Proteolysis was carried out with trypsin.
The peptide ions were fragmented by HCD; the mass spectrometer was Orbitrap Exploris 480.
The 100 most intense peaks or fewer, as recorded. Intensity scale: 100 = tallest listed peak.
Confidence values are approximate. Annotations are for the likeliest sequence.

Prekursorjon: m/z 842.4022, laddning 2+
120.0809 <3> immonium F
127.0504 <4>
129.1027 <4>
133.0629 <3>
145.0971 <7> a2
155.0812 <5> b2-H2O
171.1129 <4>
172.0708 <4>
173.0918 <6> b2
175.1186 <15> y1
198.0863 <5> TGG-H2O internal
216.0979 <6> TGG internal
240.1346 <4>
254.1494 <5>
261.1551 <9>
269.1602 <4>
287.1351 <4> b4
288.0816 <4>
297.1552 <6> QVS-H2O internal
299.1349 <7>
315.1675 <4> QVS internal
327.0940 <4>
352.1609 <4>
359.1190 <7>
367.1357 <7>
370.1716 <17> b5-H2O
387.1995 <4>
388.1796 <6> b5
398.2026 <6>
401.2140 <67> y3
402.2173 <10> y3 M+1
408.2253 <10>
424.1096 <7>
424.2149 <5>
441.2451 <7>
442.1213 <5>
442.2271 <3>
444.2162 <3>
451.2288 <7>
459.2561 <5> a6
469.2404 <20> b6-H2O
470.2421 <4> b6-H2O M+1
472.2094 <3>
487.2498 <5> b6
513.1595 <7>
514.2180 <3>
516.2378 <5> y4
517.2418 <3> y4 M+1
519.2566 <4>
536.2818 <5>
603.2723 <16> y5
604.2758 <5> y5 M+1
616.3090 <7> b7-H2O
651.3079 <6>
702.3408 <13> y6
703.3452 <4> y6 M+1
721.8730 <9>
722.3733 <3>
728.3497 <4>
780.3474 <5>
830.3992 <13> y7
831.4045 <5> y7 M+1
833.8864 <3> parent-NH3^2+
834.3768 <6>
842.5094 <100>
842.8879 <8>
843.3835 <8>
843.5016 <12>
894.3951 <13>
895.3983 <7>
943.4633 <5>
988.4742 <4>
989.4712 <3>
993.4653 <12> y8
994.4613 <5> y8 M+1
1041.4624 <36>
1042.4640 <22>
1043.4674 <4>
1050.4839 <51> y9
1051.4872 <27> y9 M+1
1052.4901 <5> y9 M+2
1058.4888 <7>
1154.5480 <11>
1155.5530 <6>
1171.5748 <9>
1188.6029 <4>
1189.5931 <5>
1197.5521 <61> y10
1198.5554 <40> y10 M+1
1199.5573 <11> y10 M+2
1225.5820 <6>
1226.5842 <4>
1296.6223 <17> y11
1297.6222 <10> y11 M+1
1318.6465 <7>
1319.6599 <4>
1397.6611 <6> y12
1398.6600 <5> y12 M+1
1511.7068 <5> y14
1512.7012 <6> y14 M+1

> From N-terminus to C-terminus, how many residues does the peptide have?
The peptide is 16 residues long.

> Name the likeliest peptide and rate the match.
1) ATGGTVFGYQVSDPER (99%)

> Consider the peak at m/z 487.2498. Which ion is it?
Assignment for m/z 487.2498: b6, i.e. the first 6 residues (ATGGTV), charge 1+.